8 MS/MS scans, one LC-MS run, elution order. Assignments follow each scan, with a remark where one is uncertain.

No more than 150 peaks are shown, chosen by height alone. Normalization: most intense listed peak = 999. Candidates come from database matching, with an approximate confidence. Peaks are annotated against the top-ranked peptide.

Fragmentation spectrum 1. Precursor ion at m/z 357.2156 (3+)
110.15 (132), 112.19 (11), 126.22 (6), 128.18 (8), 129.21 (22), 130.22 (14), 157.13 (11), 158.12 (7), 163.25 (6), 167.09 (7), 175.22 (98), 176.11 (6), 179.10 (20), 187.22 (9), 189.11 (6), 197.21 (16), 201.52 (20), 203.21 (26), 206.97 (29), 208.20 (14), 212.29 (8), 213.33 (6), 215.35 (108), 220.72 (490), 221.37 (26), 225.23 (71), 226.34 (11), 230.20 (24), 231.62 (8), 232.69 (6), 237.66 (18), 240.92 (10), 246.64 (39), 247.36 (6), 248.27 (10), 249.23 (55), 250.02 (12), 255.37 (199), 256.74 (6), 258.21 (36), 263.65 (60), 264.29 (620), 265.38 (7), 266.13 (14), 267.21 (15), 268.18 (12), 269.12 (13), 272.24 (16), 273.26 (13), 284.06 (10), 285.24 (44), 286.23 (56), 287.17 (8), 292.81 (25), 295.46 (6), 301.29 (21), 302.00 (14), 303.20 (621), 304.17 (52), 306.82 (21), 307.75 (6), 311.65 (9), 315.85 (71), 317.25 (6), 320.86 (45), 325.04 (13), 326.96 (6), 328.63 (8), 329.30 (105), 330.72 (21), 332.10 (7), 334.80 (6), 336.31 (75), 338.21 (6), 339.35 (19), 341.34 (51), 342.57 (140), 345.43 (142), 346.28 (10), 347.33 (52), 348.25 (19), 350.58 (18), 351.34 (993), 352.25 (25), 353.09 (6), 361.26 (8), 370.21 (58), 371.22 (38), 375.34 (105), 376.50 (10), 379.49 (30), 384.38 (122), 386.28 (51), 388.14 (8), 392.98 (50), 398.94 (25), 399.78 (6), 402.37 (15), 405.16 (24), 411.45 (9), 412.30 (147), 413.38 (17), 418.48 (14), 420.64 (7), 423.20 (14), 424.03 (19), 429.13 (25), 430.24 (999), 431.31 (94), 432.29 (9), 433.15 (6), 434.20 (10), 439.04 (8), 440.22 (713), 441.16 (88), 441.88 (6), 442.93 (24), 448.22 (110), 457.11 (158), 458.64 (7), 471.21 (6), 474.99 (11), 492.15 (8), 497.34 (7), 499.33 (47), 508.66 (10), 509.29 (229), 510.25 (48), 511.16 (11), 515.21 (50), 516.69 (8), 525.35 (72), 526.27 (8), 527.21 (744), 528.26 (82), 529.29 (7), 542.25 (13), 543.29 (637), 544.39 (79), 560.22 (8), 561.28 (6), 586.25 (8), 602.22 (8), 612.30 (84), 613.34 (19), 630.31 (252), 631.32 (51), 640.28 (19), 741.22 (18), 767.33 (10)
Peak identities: 110.15 is H immonium | 175.22 is y1 | 220.72 is y3 2+ | 264.29 is y4 2+ | 301.29 is a1 | 303.20 is y2 | 329.30 is b1 | 351.34 is precursor-H2O 3+ | 375.34 is b5-H2O 2+ | 384.38 is b5 2+ | 412.30 is b2-H2O | 413.38 is b2-H2O iso1 | 430.24 is b2 | 431.31 is b2 iso1 | 440.22 is y3 | 441.16 is y3 iso1 | 448.22 is b6 2+ | 525.35 is b3-H2O | 526.27 is b3-H2O iso1 | 527.21 is y4 | 528.26 is y4 iso1 | 543.29 is b3 | 544.39 is b3 iso1 | 630.31 is b4 | 631.32 is b4 iso1
Interpretation: (tmt)-VTISHQR
Confidence: 99%
Elemental formula: C43[13C]4H81N14[15N]O13
Error: +0.6 ppm

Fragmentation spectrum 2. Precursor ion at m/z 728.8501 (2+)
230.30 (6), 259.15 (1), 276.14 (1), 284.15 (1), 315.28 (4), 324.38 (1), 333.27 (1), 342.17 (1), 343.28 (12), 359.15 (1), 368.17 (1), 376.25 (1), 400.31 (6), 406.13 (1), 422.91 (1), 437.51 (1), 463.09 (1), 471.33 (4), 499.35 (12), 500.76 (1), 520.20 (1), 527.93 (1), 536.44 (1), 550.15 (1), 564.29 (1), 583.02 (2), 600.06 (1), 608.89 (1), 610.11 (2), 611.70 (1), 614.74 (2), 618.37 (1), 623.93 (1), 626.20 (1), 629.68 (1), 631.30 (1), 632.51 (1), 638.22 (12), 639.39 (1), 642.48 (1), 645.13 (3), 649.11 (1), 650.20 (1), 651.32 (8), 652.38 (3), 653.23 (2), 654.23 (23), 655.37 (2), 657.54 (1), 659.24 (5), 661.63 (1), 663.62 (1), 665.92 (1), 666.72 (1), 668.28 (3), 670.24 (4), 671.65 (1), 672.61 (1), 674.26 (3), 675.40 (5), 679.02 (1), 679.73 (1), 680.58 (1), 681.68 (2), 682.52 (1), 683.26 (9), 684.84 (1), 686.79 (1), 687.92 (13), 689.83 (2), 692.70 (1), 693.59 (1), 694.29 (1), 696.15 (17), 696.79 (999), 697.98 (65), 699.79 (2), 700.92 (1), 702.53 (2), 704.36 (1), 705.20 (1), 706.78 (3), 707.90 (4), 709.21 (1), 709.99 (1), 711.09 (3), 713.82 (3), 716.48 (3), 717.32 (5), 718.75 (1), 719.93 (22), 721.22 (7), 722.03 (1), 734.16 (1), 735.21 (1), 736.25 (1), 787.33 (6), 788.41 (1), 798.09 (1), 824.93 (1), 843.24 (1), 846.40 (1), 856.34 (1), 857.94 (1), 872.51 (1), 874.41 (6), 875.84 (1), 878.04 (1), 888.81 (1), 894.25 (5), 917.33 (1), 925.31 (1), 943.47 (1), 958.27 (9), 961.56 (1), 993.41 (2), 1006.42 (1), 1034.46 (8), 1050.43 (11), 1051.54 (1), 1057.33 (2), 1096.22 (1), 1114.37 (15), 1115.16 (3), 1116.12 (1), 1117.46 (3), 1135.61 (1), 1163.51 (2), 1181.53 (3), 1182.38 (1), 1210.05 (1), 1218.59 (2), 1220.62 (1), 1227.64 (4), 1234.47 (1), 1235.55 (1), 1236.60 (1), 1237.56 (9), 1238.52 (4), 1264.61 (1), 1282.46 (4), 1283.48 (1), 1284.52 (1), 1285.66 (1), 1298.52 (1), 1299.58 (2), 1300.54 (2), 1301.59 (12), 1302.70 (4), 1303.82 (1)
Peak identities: 719.93 is precursor-H2O 2+
Interpretation: (tmt)-LGVC(cam)QSC(cam)M(ox)TR
Confidence: 60%

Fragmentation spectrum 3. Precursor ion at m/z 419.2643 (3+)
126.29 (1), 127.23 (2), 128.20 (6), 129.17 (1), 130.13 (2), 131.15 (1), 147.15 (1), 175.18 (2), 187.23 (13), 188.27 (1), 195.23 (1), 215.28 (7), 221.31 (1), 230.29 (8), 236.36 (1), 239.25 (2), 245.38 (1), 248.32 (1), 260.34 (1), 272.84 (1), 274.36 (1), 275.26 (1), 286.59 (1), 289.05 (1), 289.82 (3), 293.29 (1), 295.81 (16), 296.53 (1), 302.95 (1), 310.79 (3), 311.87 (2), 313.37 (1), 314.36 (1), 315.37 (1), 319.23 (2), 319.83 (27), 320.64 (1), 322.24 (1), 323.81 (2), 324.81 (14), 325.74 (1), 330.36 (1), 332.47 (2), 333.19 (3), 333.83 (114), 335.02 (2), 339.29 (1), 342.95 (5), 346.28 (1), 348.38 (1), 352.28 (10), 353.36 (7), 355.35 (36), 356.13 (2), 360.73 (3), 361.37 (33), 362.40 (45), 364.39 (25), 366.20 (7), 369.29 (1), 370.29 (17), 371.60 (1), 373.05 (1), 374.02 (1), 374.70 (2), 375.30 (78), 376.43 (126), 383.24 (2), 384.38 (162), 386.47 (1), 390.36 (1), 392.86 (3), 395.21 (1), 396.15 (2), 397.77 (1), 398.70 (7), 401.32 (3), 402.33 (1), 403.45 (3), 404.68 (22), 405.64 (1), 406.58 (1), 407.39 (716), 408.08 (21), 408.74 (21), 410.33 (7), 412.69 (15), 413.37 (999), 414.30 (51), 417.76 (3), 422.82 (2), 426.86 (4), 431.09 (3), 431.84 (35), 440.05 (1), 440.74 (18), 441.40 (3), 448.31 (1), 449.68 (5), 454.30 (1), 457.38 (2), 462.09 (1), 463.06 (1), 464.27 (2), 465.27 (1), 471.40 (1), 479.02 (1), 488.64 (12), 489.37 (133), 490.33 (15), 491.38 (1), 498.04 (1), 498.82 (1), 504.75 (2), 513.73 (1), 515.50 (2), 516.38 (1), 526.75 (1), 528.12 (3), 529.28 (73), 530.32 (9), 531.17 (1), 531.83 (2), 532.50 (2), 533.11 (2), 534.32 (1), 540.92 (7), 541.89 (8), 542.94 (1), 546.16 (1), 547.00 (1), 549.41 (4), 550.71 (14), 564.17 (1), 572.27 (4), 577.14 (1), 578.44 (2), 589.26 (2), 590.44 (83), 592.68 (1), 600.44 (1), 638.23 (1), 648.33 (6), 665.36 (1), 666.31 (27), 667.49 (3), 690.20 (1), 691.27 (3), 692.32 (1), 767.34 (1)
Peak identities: 333.83 is b4 2+ | 355.35 is y4-H2O 2+ | 364.39 is y4 2+ | 375.30 is b5-H2O 2+ | 376.43 is y1 | 384.38 is b5 2+ | 413.37 is precursor-H2O 3+ | 414.30 is b2 | 431.84 is b6-H2O 2+ | 489.37 is y2 | 490.33 is y2 iso1 | 529.28 is b3 | 530.32 is b3 iso1 | 590.44 is y3 | 666.31 is b4 | 667.49 is b4 iso1
Interpretation: (tmt)-LADHTLK(tmt)
Confidence: 99%
Elemental formula: C51[13C]8H100N12[15N]2O15
Error: +0.7 ppm

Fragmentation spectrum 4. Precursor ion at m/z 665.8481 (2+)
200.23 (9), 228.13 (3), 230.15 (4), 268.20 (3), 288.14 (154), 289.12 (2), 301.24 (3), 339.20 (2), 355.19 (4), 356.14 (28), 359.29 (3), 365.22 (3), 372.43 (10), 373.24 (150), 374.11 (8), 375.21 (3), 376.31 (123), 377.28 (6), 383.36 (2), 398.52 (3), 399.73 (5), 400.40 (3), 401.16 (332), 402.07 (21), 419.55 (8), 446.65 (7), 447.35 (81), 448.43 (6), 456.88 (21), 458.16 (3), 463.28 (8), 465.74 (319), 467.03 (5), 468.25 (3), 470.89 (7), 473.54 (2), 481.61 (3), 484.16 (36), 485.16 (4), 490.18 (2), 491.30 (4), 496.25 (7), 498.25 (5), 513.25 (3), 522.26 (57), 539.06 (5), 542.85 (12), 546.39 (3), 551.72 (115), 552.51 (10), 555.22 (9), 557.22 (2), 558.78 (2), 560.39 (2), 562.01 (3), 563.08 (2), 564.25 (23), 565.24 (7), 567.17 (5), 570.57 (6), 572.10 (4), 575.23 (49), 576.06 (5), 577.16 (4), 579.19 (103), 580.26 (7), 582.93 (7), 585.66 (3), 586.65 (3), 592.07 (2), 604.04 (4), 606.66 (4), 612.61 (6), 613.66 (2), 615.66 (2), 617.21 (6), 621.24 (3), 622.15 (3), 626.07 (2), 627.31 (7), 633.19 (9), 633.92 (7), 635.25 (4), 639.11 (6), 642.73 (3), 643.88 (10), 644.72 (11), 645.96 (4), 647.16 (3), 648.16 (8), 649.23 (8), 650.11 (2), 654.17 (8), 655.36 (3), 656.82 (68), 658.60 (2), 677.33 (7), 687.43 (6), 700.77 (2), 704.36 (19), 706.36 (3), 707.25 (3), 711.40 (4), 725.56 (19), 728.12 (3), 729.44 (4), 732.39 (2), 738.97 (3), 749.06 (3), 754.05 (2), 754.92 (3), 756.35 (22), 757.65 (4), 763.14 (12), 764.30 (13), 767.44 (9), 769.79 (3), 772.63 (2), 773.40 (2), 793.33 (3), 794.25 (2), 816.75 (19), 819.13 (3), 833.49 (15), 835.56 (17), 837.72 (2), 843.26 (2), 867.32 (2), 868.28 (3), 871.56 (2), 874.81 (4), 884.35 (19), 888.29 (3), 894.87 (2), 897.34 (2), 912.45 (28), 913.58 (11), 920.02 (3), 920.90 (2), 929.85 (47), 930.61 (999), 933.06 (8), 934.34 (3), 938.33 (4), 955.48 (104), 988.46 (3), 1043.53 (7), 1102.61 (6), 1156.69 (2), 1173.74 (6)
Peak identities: 288.14 is b2 | 373.24 is a3 | 376.31 is y1 | 377.28 is y1 iso1 | 401.16 is b3 | 402.07 is b3 iso1 | 447.35 is y2 | 448.43 is y2 iso1 | 456.88 is y6-H2O 2+ | 465.74 is y6 2+ | 522.26 is y7 2+ | 575.23 is y3 | 576.06 is y3 iso1 | 579.19 is y8 2+ | 656.82 is precursor-H2O 2+ | 756.35 is b6 | 912.45 is y6-H2O | 913.58 is y6-H2O iso1 | 930.61 is y6 | 955.48 is b8
Interpretation: (ac)-MNIPEEQAK(tmt)
Confidence: 99%
Elemental formula: C54[13C]4H96N13[15N]O19S
Error: +1.1 ppm

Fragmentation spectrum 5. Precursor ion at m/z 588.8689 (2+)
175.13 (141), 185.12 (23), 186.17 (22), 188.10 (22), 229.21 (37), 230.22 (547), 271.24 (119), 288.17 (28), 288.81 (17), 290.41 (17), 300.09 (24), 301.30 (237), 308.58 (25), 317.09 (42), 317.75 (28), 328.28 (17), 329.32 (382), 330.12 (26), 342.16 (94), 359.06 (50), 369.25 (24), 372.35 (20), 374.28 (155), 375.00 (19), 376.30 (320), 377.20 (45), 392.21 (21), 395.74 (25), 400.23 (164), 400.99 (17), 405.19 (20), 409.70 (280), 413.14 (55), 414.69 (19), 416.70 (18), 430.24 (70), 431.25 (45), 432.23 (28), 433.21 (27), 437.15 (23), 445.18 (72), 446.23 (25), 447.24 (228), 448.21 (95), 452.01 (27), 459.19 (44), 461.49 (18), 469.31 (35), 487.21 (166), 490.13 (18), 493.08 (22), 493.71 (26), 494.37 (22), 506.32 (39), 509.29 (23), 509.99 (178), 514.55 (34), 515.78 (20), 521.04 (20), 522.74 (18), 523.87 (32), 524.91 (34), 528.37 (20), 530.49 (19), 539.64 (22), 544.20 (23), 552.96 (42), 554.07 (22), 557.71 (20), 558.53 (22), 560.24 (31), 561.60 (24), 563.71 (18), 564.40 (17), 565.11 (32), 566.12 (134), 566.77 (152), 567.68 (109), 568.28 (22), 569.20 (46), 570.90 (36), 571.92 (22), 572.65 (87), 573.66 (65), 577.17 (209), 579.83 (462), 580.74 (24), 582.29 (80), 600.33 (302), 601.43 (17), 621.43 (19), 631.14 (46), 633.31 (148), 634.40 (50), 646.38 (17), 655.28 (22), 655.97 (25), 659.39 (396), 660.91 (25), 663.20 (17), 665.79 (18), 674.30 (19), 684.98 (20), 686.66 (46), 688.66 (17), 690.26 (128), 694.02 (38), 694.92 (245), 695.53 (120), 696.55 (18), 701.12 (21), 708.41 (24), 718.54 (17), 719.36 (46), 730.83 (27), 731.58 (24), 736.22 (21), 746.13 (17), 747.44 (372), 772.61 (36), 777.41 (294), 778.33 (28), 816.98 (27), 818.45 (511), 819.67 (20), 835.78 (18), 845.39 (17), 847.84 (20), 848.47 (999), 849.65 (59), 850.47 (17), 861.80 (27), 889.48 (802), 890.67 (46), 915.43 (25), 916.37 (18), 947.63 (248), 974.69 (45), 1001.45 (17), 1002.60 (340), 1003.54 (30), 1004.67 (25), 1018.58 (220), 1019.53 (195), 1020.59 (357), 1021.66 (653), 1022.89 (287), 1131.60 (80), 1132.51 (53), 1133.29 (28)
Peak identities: 175.13 is y1 | 288.17 is y2 | 301.30 is a1 | 329.32 is b1 | 342.16 is y3-NH3 | 400.23 is b2 | 430.24 is y4 | 459.19 is a3 | 469.31 is b3-H2O | 487.21 is b3 | 560.24 is y5-NH3 | 577.17 is y5 | 579.83 is precursor-H2O 2+ | 582.29 is b4-H2O | 600.33 is b4 | 601.43 is b4 iso1 | 690.26 is y6 | 747.44 is b5 | 777.41 is y7 | 778.33 is y7 iso1 | 818.45 is b6 | 848.47 is y8 | 849.65 is y8 iso1 | 889.48 is b7 | 890.67 is b7 iso1 | 1002.60 is b8 | 1003.54 is b8 iso1
Interpretation: (tmt)-VASLFAALR
Confidence: 99%
Elemental formula: C52[13C]4H94N13[15N]O13
Error: +0.3 ppm

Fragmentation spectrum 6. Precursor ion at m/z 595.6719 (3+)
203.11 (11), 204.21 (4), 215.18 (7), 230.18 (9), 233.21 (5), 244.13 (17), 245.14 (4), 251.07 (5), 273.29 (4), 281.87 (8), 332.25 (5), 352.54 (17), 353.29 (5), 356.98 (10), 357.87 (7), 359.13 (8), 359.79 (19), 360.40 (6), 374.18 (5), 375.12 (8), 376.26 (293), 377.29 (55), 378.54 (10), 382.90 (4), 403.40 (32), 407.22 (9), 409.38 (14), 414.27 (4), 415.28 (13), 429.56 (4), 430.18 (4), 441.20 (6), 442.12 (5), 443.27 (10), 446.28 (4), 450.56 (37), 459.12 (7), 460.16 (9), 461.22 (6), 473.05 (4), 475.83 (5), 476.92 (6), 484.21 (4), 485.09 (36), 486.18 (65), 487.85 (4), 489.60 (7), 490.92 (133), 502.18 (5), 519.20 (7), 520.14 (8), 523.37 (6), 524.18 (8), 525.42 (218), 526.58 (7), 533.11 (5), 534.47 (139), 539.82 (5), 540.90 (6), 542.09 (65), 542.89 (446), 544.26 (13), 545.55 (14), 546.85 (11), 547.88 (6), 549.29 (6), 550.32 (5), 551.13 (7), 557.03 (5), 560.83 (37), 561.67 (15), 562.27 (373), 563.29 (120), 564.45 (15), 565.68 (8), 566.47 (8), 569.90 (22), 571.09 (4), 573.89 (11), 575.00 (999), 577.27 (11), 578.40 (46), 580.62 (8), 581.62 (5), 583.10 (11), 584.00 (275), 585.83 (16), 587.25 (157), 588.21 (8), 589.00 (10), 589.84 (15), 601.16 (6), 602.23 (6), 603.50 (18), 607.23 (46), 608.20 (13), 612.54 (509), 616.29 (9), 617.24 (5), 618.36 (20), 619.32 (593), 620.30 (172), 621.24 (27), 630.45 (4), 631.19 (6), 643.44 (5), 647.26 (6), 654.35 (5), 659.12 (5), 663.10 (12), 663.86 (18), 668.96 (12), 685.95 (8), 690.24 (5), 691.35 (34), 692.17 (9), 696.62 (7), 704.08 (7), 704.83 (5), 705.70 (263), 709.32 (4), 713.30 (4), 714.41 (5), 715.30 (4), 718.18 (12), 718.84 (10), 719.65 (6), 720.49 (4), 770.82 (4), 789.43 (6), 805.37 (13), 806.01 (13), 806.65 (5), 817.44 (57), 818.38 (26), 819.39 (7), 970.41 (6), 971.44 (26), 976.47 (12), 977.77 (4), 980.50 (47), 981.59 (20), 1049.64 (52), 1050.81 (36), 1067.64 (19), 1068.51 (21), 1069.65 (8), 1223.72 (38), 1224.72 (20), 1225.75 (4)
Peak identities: 376.26 is y1 | 377.29 is y1 iso1 | 403.40 is y5 2+ | 485.09 is y6 2+ | 490.92 is b6 2+ | 525.42 is b7-H2O 2+ | 534.47 is b7 2+ | 562.27 is y2 | 563.29 is y2 iso1 | 575.00 is b8-H2O 2+ | 584.00 is b8 2+ | 607.23 is b3 | 608.20 is b3 iso1 | 612.54 is b9 2+ | 619.32 is y3 | 620.30 is y3 iso1 | 705.70 is b10 2+ | 817.44 is b5 | 818.38 is b5 iso1 | 980.50 is b6 | 981.59 is b6 iso1 | 1223.72 is b9 | 1224.72 is b9 iso1
Interpretation: (tmt)-ETFPLYSVGWK(tmt)
Confidence: 99%
Elemental formula: C81[13C]8H131N15[15N]2O21
Error: +1.4 ppm

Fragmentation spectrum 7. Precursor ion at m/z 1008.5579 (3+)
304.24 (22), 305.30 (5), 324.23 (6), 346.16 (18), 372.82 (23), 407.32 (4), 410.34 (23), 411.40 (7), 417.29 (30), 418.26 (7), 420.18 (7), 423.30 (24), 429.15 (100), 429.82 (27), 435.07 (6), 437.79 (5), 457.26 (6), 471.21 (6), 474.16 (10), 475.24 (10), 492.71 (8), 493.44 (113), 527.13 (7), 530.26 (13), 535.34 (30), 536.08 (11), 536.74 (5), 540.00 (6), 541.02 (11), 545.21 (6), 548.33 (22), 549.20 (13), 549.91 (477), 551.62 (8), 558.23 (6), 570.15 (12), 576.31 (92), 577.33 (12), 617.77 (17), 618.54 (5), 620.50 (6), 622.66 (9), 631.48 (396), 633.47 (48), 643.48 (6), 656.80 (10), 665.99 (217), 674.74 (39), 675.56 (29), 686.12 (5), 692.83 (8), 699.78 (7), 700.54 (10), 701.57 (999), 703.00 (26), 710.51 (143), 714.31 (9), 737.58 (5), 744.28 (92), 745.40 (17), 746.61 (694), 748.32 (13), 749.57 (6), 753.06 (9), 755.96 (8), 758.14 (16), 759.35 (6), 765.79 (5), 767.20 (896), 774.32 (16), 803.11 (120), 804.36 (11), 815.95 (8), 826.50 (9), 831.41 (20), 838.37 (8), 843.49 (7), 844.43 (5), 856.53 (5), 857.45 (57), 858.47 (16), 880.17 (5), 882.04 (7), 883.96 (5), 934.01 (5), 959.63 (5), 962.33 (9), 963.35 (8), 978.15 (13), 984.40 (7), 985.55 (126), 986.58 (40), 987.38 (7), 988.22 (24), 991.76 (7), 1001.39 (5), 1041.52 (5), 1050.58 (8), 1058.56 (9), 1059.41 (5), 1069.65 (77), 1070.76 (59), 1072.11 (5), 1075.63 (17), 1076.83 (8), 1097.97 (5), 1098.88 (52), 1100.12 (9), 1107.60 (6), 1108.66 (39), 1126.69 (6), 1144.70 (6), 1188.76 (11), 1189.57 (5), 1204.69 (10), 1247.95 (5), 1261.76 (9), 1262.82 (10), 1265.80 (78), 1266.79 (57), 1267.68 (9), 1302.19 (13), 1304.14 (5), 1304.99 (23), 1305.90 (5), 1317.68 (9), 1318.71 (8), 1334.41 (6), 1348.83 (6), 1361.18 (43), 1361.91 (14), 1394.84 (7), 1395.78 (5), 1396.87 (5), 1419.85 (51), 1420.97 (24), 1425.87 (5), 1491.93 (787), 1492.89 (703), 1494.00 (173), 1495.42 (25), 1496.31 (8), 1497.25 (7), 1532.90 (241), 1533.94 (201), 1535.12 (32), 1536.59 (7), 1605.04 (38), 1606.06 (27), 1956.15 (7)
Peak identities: 304.24 is y2 | 372.82 is b6 2+ | 417.29 is y3 | 418.26 is y3 iso1 | 429.15 is b7 2+ | 493.44 is b8 2+ | 535.34 is y9 2+ | 548.33 is a4 | 549.91 is b9 2+ | 576.31 is b4 | 577.33 is b4 iso1 | 631.48 is b10 2+ | 633.47 is y11 2+ | 665.99 is b11-H2O 2+ | 710.51 is b12 2+ | 744.28 is b6 | 745.40 is b6 iso1 | 746.61 is y13 2+ | 767.20 is b13 2+ | 803.11 is y14 2+ | 857.45 is b7 | 858.47 is b7 iso1 | 985.55 is b8 | 986.58 is b8 iso1 | 1069.65 is y9 | 1070.76 is y9 iso1 | 1098.88 is b9 | 1265.80 is y11 | 1266.79 is y11 iso1 | 1419.85 is b12 | 1420.97 is b12 iso1 | 1491.93 is y13 | 1492.89 is y13 iso1 | 1532.90 is b13 | 1533.94 is b13 iso1 | 1605.04 is y14 | 1606.06 is y14 iso1
Interpretation: (tmt)-GSTTPALQIYSAIPEPVPEEALLIER
Confidence: 99%
Elemental formula: C134[13C]4H224N31[15N]O43
Error: +2.9 ppm

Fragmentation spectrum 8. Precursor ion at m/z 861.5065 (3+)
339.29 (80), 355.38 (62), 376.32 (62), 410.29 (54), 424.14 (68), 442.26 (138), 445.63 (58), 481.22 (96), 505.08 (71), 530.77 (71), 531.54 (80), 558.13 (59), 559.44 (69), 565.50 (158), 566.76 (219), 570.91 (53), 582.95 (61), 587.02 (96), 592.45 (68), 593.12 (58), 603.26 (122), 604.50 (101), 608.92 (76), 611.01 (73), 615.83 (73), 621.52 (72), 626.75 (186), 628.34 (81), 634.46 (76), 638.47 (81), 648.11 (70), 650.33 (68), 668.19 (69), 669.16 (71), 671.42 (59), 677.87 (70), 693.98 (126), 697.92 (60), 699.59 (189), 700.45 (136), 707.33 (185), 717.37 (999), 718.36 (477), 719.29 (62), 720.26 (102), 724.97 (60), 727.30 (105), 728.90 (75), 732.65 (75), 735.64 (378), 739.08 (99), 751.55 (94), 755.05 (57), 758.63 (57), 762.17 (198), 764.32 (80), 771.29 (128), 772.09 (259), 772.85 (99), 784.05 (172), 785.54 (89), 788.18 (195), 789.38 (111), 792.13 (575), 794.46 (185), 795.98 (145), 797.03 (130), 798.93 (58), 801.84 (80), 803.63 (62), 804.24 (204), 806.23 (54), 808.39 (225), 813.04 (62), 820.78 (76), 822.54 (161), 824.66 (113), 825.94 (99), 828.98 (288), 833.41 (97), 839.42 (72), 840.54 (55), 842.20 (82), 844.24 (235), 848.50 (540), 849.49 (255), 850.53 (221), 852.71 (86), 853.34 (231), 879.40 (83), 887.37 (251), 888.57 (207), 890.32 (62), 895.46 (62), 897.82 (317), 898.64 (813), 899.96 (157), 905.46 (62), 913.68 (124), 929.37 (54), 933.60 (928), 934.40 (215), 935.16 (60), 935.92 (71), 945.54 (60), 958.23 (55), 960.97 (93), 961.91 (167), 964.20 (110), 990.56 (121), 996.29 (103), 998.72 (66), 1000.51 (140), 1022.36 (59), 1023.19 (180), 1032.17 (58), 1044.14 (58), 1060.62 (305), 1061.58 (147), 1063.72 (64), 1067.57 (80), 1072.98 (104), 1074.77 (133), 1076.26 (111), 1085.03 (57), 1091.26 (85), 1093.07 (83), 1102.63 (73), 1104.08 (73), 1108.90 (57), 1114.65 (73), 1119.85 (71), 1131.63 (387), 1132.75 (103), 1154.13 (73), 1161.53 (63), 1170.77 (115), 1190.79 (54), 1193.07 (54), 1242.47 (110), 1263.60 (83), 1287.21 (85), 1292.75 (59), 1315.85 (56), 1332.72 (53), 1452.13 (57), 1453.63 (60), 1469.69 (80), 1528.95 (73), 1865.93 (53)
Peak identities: 603.26 is y5 | 621.52 is y12 2+ | 634.46 is b4 | 671.42 is b13 2+ | 677.87 is y13 2+ | 707.33 is b14 2+ | 717.37 is y6 | 718.36 is y6 iso1 | 735.64 is b15 2+ | 762.17 is y15 2+ or b6 | 771.29 is y7-NH3 | 788.18 is y7 | 792.13 is b16 2+ | 833.41 is b7 | 848.50 is b17 2+ | 887.37 is y8 | 890.32 is b8 | 897.82 is b18 2+ | 933.60 is b19 2+ | 990.56 is b20 2+ | 1000.51 is y9 | 1060.62 is b10 | 1061.58 is b10 iso1 | 1074.77 is b22 2+ | 1131.63 is b11 or b23 2+ | 1170.77 is y11 | 1469.69 is b15 | 1865.93 is b19
Interpretation: (tmt)-SVAFAGAGAVAPLAGILVANPAIFR
Confidence: 99%
Elemental formula: C118[13C]4H197N30[15N]O30
Error: +1.1 ppm

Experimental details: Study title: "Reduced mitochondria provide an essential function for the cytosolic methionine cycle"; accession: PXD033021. The biological source of the sample is Paratrimastix pyriformis. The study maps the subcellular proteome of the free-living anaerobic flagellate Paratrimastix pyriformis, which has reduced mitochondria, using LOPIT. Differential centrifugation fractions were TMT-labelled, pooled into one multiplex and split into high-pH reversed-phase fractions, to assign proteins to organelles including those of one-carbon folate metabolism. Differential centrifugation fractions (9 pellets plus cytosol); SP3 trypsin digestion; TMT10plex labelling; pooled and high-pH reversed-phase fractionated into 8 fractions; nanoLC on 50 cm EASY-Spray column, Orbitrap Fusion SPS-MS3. Proteins were digested with trypsin. Data were collected with CID fragmentation on Orbitrap Fusion. MS2 resolution: low (0.5 m/z tolerance).